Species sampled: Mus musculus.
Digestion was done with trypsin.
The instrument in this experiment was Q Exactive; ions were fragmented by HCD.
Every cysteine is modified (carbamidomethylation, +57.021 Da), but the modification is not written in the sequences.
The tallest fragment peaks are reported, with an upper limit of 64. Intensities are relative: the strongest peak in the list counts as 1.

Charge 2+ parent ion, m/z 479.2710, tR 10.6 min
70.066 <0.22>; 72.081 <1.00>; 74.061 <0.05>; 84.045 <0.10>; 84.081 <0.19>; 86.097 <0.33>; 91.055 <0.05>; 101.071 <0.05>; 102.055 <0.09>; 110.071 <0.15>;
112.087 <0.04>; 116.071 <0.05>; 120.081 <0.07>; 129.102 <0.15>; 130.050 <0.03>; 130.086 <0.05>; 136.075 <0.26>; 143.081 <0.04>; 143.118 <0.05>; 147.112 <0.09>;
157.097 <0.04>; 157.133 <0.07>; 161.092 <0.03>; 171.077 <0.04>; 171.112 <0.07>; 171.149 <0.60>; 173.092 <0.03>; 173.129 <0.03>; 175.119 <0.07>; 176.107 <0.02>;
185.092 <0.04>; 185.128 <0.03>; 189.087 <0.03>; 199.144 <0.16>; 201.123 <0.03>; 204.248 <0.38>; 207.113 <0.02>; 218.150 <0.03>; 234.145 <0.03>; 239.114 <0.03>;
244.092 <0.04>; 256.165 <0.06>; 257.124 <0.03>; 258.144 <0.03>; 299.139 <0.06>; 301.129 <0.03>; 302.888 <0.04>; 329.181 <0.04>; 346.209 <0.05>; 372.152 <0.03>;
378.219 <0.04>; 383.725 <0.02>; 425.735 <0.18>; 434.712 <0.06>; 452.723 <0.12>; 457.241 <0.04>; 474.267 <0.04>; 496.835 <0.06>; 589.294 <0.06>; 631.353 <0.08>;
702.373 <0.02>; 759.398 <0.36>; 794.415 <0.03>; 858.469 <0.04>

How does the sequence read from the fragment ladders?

A neutral mass of 956.527 Da follows from the precursor at m/z 479.2710 with charge 2+.

From a start of water plus a proton (19.018), the y ions read from the C-terminal end:
y1 147.112: +128.094 = K
y2 218.150: +71.038 = A
y3 346.209: +128.059 = Q
y4 474.267: +128.058 = Q
y5 589.294: +115.027 = D
y6 702.373: +113.079 = L/I
y7 759.398: +57.025 = G
y8 858.469: +99.071 = V
Remaining mass between the last y ion and MH+: 99.07 = V

b ions, from the N-terminus, starting at a proton (1.007):
b2 199.144: +198.137 = maybe V + V
b3 256.165: +57.021 = G

Sequence matched: VVGLDQQAK (theoretical mass 956.529 Da). Note that the steps do not separate L from I.

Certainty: 0.99
Peak assignments:
147.112: y1
218.150: y2
346.209: y3
474.267: y4
589.294: y5
702.373: y6
759.398: y7
858.469: y8
199.144: b2
256.165: b3
129.102: y1-H2O
130.086: y1-NH3
201.123: y2-NH3
329.181: y3-NH3
457.241: y4-NH3
171.149: a2
143.118: int(GL-CO)
157.097: int(VG)
171.112: int(GL)
244.092: int(DQ)
257.124: int(QQ)
372.152: int(DQQ)
72.081: imm V
84.045: imm Q-NH3
84.081: imm K-NH3
86.097: imm L/I
101.071: imm Q